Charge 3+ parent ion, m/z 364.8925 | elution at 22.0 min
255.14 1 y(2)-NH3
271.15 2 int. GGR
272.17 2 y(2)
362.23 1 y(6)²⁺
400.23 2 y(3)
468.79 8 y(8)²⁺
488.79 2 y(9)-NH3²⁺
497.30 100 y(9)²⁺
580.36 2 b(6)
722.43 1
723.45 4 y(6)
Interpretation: VGGRPLIQPR
Match probability: 99%
Mods: none | Molecular formula: C48H85N17O12 | Calculated mass: 1091.6564 Da | Residues whose order the peaks leave open: G3-R4, P5-L6, P9-R10

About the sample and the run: Sample details: run type: standard. Tandem mass spectra were obtained by HCD. These are synthetic peptides, not a digest.